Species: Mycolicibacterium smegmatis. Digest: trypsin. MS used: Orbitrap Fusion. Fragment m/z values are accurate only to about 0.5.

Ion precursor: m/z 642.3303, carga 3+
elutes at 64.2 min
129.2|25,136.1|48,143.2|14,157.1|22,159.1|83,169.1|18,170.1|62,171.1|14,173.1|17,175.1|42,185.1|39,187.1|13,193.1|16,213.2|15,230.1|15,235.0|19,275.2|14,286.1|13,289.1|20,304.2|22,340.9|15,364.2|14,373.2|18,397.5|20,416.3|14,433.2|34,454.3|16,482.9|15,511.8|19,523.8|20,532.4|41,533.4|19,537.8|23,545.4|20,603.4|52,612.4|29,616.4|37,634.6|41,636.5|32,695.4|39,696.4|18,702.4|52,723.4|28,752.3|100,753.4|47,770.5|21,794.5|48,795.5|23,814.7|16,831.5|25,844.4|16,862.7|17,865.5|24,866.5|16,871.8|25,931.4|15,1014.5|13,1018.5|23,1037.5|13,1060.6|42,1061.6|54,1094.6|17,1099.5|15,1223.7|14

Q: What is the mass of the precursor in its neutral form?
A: By the relation M = (m/z − 1.00728) × 3, M is 1923.969 Da.

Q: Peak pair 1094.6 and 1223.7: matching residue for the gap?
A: Gap 129.1: glutamate (E), residue mass 129.0.

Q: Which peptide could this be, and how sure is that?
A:
1. RLYGIVEGGDLGYVEER (confidence 99%)

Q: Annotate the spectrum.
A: 129.2: a1+; 136.1: Imm-Y; 157.1: y1-H2O+; 175.1: y1+; 286.1: y2-H2O+; 304.2: y2+; 416.3: b7++ or b3-NH3+; 433.2: y3+; 532.4: y4+; 533.4: y4+ iso1; 603.4: b5+; 612.4: y11++; 636.5: precursor-H2O+++; 695.4: y5+; 696.4: y5+ iso1; 702.4: b6+; 752.3: y6+; 753.4: y6+ iso1; 831.5: b7+; 865.5: y7+; 866.5: y7+ iso1; 1037.5: y9+; 1060.6: b10+; 1094.6: y10+; 1223.7: y11+

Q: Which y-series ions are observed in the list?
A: y1, y2, y3, y4, y5, y6, y7, y9, y10 and y11.

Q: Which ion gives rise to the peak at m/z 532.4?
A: m/z 532.4 corresponds to y4+, i.e. the last 4 residues (VEER), charge 1+.

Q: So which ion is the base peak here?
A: The ion at m/z 752.3 is y6+, corresponding to the last 6 residues (GYVEER), charge 1+.

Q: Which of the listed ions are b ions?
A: b5, b6, b7 and b10.